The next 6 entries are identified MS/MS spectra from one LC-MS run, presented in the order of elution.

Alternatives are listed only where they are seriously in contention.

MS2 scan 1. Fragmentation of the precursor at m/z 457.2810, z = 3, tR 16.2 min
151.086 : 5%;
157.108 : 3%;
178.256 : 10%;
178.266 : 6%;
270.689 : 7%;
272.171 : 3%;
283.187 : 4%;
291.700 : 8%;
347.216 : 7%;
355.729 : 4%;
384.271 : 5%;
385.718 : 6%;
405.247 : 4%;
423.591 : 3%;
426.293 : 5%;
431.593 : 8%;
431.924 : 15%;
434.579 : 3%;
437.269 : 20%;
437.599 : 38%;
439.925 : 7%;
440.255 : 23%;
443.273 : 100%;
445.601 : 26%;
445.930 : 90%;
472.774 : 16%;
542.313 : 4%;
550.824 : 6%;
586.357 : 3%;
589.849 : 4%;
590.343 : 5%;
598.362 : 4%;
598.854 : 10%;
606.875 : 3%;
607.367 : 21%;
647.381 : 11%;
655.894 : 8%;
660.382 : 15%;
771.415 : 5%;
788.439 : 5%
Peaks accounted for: 607.367 [y(9)²⁺]; 472.774 [y(7)²⁺]; 660.382 [y(5)]; 598.854 [y(9)-NH3²⁺]; 291.700 [b(4)²⁺]; 347.216 [b(5)-NH3²⁺]; 550.824 [y(8)²⁺]; 771.415 [y(6)-NH3]; 788.439 [y(6)]; 426.293 [b(3)]; 405.247 [y(9)³⁺]; 589.849 [b(9)-NH3²⁺]; 283.187 [b(4)-NH3²⁺]; 542.313 [y(8)-NH3²⁺]; 598.362 [b(9)²⁺]; 355.729 [b(5)²⁺]; 272.171 [y(2)]; 157.108 [y(1)-H2O]
Putative IDs:
* RLRRQPKYPR [very high, 99%]
Formula: C60H104N24O13; Matched intensity: 24%; Bond coverage: 7 of 9; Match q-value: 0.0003; Species: Homo sapiens

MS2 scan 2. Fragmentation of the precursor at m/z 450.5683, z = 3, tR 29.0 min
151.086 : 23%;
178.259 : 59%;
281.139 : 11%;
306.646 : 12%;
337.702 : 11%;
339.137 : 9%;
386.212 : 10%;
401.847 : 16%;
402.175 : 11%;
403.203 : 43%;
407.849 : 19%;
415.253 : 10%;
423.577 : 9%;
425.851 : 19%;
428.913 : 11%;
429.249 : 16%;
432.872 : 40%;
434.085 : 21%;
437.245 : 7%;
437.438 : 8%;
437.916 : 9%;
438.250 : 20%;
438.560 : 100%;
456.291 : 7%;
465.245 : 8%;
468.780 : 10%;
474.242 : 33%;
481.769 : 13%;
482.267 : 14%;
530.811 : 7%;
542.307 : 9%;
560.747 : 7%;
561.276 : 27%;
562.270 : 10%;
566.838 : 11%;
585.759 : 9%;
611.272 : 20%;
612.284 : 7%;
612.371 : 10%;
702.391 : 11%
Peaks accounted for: 403.203 [y(3)]; 474.242 [y(4)]; 561.276 [y(5)]; 702.391 [b(6)]; 281.139 [y(5)²⁺]; 386.212 [b(7)-H2O²⁺]; 562.270 [y(10)²⁺]; 465.245 [b(9)-H2O²⁺]
Putative IDs:
* ILRGDFSSANNR [high, 90%]
Formula: C56H92N20O19; Matched intensity: 22%; Bond coverage: 5 of 11; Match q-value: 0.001; Species: Homo sapiens

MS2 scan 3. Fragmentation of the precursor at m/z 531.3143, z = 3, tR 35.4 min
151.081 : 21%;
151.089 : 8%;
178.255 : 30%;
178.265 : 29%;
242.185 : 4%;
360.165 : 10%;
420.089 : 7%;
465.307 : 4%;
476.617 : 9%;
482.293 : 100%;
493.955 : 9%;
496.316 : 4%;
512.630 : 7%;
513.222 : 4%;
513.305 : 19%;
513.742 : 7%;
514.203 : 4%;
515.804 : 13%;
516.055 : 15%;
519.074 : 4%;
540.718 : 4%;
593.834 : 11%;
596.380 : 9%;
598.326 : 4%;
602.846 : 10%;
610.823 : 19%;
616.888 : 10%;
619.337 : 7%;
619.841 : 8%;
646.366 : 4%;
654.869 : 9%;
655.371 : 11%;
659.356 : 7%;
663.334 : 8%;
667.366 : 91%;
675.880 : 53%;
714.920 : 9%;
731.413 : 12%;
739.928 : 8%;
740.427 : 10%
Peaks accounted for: 667.366 [y(10)-NH3²⁺]; 675.880 [y(10)²⁺]; 610.823 [y(9)-NH3²⁺]; 731.413 [y(11)-NH3²⁺]; 616.888 [b(9)²⁺]; 360.165 [y(3)]; 740.427 [y(11)²⁺ isotope]; 663.334 [y(5)]; 739.928 [y(11)²⁺]; 619.841 [y(9)²⁺ isotope]; 619.337 [y(9)²⁺]; 242.185 [b(2)]; 465.307 [b(7)²⁺]
Putative IDs:
* LKIVYRRFRHGF [high, 90%]
Formula: C76H118N24O14; Matched intensity: 40%; Bond coverage: 5 of 11; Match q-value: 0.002; Species: Homo sapiens

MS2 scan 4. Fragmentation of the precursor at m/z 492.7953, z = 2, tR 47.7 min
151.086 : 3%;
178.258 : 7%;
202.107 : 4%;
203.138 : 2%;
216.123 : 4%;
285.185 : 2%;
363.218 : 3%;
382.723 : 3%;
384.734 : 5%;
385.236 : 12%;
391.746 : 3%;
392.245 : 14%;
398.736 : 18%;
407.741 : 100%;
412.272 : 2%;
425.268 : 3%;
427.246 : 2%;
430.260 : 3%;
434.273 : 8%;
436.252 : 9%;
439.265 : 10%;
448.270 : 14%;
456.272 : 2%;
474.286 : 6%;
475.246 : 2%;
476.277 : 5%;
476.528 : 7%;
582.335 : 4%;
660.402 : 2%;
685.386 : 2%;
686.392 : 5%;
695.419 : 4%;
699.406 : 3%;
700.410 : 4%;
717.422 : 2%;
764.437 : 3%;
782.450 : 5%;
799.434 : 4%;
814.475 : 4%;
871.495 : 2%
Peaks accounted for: 407.741 [y(8)²⁺]; 398.736 [y(8)-H2O²⁺]; 448.270 [b(9)²⁺]; 439.265 [b(9)-H2O²⁺]; 436.252 [y(9)²⁺]; 782.450 [b(8)]; 814.475 [y(8)]; 582.335 [b(6)]; 695.419 [b(7)]; 382.723 [b(8)-H2O²⁺]; 764.437 [b(8)-H2O]; 699.406 [y(7)-H2O]; 717.422 [y(7)]; 871.495 [y(9)]; 660.402 [y(6)]; 427.246 [y(9)-H2O²⁺]; 203.138 [y(2)]
Putative IDs:
* LGPGTRLSLA [very high, 99%]
Formula: C43H77N13O13; Matched intensity: 63%; Bond coverage: 8 of 9; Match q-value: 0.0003; Species: Homo sapiens

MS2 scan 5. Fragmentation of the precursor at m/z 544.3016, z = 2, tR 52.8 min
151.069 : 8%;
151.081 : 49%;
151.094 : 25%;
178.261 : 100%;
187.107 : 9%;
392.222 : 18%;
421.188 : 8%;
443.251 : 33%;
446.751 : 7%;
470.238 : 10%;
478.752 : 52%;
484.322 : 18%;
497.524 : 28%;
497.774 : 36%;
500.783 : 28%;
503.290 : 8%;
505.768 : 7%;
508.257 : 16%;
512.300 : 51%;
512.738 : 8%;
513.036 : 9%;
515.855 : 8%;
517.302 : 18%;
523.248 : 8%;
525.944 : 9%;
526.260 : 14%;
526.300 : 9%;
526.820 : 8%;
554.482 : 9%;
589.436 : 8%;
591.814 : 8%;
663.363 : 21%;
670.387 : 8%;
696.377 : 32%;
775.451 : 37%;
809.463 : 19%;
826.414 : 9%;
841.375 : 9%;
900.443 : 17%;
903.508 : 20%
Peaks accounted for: 478.752 [b(8)²⁺]; 512.300 [precursor-CH4SO²⁺]; 775.451 [y(6)]; 696.377 [b(6)]; 500.783 [y(8)²⁺]; 903.508 [y(7)]; 809.463 [b(7)]; 392.222 [y(3)]; 484.322 [y(4)-CH4SO]; 470.238 [b(8)-NH3²⁺]; 523.248 [b(5)-NH3]
Putative IDs:
* SPQNLRLM[Oxidation]L [very high, 99%]
Formula: C46H82N14O14S; Matched intensity: 36%; Bond coverage: 6 of 8; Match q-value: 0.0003; Species: Homo sapiens

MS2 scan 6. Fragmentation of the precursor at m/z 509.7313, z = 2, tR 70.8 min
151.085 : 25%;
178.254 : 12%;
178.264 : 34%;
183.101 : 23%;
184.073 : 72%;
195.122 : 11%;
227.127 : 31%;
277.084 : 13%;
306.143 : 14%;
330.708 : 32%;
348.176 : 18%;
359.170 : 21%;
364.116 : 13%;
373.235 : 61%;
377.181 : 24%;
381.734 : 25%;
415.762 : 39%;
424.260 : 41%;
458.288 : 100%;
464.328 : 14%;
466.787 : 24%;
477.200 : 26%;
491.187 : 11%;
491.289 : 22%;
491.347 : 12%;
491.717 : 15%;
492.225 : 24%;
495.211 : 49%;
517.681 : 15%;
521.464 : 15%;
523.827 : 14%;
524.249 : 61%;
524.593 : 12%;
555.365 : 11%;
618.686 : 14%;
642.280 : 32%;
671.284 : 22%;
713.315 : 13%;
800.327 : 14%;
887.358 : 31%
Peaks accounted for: 524.249 [b(5)]; 495.211 [y(4)]; 642.280 [y(5)]; 887.358 [b(8)]; 477.200 [y(4)-H2O]; 377.181 [b(4)]; 671.284 [b(6)]; 359.170 [b(4)-H2O]; 348.176 [y(3)]; 800.327 [b(7)]; 306.143 [b(3)]; 713.315 [y(6)]; 364.116 [M[Oxidation]ES internal]
Putative IDs:
* SAFAFM[Oxidation]ESL [very high, 99%]
Formula: C46H67N9O15S; Matched intensity: 32%; Bond coverage: 6 of 8; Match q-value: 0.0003; Species: Homo sapiens

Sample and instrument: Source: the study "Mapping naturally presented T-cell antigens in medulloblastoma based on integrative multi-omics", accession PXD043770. Biological source: Homo sapiens. Experimental condition: material: brain tumor tissue; clinical group: medulloblastoma; extract: HLA class I immunoprecipitation (W6/32). Digestion: none; peptides measured without protease treatment. MS/MS on Orbitrap Fusion Lumos, fragmentation by CID.